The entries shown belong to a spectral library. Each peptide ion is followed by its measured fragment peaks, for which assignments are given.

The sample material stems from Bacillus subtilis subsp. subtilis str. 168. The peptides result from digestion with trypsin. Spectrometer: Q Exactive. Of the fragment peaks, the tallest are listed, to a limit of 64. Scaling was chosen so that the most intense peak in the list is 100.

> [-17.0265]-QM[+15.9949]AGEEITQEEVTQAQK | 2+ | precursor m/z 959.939
104.016 11
114.351 8
129.102 9 y1-H2O
130.086 28 y1-NH3
131.358 9
147.112 36 y1
187.071 21 int(GE)
192.069 18
195.076 9 b2-CH4SO
211.819 19
211.843 14
224.041 55
239.040 21
256.013 69
257.159 9 y2-H2O
258.108 100 int(QE)
259.071 16 b2
259.096 17
275.172 13 y2
298.104 11 int(GEE-H2O)
305.061 10
316.113 50 int(GEE)
330.112 98 b3
346.206 54 y3
387.142 100
474.265 28 y4
516.177 89 b5
575.316 63 y5
627.211 14 b6-H2O
645.217 68 b6
674.381 26 y6
803.424 11 y7
841.342 9 b8-H2O
932.455 27 y8
1001.091 10
1060.518 25 y9
1161.575 85 y10
1274.645 39 y11
1403.666 14
Match confidence: near certain, 99%